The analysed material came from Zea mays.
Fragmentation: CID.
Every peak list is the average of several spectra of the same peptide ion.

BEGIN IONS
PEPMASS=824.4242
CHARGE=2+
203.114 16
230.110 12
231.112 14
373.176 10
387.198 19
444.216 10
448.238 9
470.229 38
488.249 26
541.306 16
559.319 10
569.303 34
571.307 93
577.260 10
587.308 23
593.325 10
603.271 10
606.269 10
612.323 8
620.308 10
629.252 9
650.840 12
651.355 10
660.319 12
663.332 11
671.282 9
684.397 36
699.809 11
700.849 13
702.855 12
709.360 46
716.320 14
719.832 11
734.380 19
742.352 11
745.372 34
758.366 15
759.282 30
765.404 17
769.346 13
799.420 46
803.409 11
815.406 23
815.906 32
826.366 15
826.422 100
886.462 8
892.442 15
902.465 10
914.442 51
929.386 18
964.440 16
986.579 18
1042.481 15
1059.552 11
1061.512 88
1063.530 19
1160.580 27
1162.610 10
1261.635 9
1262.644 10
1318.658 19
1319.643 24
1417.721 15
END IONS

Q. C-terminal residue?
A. Arginine, i.e. R.

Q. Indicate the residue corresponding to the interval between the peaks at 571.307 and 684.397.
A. A difference of 113.090 is observed; it matches leucine or isoleucine (L/I), residue mass 113.084.

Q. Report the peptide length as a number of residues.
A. It has 15 residues.

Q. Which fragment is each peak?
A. 203.114 -> a2, 231.112 -> b2, 387.198 -> b4, 470.229 -> b5-H2O, 488.249 -> b5, 559.319 -> a6, 569.303 -> b6-H2O, 571.307 -> y5, 587.308 -> b6, 650.840 -> y12-H2O++, 684.397 -> y6, 700.849 -> y13-NH3++, 709.360 -> y13++, 734.380 -> b7, 799.420 -> y7, 815.406 -> parent-H2O++, 815.906 -> parent-NH3++, 914.442 -> y8, 964.440 -> b9, 1061.512 -> y9, 1160.580 -> y10, 1261.635 -> y11, 1262.644 -> y11 13C, 1318.658 -> y12, 1319.643 -> y12 13C, 1417.721 -> y13

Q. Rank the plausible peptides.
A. MVVGTVFDDLPGLER - 0.99